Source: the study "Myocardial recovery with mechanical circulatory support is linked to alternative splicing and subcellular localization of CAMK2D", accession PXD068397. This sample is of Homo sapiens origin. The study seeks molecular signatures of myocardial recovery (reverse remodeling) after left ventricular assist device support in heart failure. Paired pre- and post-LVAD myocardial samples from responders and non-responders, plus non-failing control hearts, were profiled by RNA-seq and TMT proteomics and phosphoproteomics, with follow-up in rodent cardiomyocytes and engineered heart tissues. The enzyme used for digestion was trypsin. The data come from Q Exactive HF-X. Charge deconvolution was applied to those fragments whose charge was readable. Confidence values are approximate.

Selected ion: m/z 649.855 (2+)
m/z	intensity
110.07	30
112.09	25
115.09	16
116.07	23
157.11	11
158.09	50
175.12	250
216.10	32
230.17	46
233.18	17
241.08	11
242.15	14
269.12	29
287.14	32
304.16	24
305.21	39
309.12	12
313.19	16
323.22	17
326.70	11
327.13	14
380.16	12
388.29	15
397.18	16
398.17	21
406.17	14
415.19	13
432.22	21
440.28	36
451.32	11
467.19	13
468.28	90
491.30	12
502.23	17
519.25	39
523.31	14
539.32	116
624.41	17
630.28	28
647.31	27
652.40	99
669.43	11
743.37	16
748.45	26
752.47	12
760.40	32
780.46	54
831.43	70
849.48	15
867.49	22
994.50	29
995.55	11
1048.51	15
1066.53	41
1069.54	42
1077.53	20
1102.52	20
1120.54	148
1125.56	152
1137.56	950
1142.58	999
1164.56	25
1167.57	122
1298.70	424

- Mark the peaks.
  112.09 → Imm-R-NH3
157.11 → y1-H2O
158.09 → y1-NH3
175.12 → y1
287.14 → y2-NH3
304.16 → y2
305.21 → tag ion
313.19 → int ALQ
415.19 → y3-NH3
432.22 → y3
440.28 → a1
468.28 → b1
502.23 → y4-NH3
519.25 → y4
539.32 → b2
624.41 → a3
630.28 → y5-NH3
647.31 → y5
652.40 → b3
743.37 → y6-NH3
752.47 → a4
760.40 → y6
780.46 → b4
831.43 → y7
849.48 → b5-H2O
867.49 → b5
995.55 → b6
1298.70 → precursor

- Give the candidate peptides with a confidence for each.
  {"[TMTpro]-YALQSQQ[Deamidated]R": "high"}

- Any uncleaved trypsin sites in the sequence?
  None present.